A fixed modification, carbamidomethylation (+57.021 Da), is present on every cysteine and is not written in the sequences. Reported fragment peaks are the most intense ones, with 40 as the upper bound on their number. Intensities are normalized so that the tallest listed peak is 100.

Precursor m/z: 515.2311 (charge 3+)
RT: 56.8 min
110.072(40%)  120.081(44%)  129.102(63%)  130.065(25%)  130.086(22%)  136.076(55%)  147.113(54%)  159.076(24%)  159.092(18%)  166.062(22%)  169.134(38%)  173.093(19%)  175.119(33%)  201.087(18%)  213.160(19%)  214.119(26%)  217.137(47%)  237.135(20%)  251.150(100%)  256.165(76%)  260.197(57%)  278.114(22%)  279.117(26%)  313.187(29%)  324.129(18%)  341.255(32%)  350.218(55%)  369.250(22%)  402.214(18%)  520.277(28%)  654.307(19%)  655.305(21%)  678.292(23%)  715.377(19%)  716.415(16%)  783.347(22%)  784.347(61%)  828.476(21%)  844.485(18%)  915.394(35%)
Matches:
- GEHIDWQDDDVSK (confidence 0.90)
PTMs: none
Molecular formula: C65H94N18O26
Calculated mass: 1542.6587 Da
Explained intensity: 20%
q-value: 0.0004
Stretches of unproven order: G1-H3, I4-Q7, D8-S12
Matched peaks: 110.072 is imm. H, 129.102 is y1-18, 130.086 is y1-17, 147.113 is y1, 159.076 is a2, 159.092 is imm. W, 324.129 is b3, 678.292 is y6

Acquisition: Proteolysis was carried out with trypsin. Fragmentation technique: HCD.